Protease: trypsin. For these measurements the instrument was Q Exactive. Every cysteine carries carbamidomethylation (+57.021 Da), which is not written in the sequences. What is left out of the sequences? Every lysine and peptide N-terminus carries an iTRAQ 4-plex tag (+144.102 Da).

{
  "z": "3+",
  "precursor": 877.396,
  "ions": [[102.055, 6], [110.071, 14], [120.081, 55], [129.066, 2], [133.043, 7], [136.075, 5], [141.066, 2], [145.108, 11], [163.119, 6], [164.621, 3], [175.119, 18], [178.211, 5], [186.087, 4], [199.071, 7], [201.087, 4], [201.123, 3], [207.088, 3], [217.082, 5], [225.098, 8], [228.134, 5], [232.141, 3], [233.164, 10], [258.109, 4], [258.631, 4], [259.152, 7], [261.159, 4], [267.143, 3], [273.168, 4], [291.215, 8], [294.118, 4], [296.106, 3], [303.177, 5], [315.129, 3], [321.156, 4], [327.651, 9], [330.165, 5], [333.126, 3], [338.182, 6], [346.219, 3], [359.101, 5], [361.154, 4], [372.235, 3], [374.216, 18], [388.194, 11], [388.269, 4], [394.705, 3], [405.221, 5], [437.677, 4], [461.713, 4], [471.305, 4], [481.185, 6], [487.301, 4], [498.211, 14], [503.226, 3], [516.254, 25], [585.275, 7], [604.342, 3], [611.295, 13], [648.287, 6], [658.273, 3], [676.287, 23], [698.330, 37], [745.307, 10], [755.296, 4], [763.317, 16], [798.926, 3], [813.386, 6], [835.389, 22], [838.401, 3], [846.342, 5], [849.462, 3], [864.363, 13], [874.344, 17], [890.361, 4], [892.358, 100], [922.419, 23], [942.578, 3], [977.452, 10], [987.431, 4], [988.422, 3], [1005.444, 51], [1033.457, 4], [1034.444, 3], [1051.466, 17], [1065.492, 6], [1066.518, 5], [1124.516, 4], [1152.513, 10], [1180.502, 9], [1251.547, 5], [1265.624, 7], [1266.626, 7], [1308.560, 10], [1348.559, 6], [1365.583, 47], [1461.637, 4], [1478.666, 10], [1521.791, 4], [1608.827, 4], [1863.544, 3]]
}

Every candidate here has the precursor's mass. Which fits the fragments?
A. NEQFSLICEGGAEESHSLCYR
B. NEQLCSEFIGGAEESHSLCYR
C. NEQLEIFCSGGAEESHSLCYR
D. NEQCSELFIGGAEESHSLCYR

D
Match counts for b and y ions: 16 for A, 20 for B, 16 for C and 22 for D.

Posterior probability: 0.99
Ion assignments: imm(E) = 102.055; imm(H) = 110.071; imm(F) = 120.081; int(GA) = 129.066; imm(C(cam)) = 133.043; imm(Y) = 136.075; cleaved tag = 145.108; y(1) = 175.119; int(GGA) = 186.087; int(SE-H2O) = 199.071; int(AE) = 201.087; int(SL) = 201.123; int(SH-H2O) = 207.088; int(SE) = 217.082; int(SH) = 225.098; int(IGG) = 228.134; int(LF-CO) = 233.164; int(EQ) = 258.109; b(1) = 259.152; int(LF) = 261.159; int(GGAE) = 315.129; y(2)-NH3 = 321.156; int(SEL) = 330.165; y(2) = 338.182; int(SLC) = 361.154; b(2) = 388.194; y(7)^2 = 461.713; y(3)-NH3 = 481.185; y(3) = 498.211; b(3) = 516.254; y(4) = 611.295; a(4) = 648.287; b(4)-H2O = 658.273; b(4) = 676.287; y(5) = 698.330; b(5)-H2O = 745.307; b(5) = 763.317; y(6) = 835.389; a(6) = 864.363; b(6)-H2O = 874.344; b(6) = 892.358; y(7) = 922.419; a(7) = 977.452; b(7)-H2O = 987.431; b(7)-NH3 = 988.422; b(7) = 1005.444; y(8)-H2O = 1033.457; y(8)-NH3 = 1034.444; y(8) = 1051.466; a(8) = 1124.516; b(8) = 1152.513; y(9) = 1180.502; y(10) = 1251.547; y(11) = 1308.560; y(12)-NH3 = 1348.559; y(12) = 1365.583; y(13)-NH3 = 1461.637; y(13) = 1478.666